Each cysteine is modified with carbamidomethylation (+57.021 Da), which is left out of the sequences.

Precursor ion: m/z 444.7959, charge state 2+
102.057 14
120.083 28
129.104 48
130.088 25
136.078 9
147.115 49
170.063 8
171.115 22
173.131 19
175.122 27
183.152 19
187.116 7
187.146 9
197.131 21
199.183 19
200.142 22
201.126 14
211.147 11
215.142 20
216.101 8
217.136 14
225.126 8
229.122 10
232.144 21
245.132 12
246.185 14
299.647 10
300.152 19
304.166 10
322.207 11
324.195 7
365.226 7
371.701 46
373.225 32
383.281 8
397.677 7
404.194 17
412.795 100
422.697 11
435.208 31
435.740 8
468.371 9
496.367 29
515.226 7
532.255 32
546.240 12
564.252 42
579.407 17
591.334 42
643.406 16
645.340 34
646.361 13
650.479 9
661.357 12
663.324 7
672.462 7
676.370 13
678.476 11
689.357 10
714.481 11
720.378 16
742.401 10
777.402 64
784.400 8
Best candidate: RILIM(ox)VK
Confidence: good, 85%
PTMs: oxidation on M5
Theoretical neutral mass: 887.5626 Da
Mass error: +16.4 ppm
Matched intensity: 27%
Observed mass: 887.577 Da
Order not fixed by the main ion series: R1-L3
Annotation: 129.104 y1-H2O; 130.088 y1-NH3; 147.115 y1; 246.185 y2; 322.207 b5^2; 383.281 b3; 412.795 p-CH4SO^2; 468.371 a4; 496.367 b4; 579.407 b5-CH4SO; 643.406 b5; 678.476 b6-CH4SO

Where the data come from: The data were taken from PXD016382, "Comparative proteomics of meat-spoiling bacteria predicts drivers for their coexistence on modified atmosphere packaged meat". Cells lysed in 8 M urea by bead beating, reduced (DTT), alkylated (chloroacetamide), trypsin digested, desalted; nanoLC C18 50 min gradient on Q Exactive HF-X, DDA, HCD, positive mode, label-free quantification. The sample: material: bacterial cells; medium: meat simulation medium; time: exponential growth phase. Proteolytic enzyme: trypsin. Instrument: Q Exactive HF-X, HCD.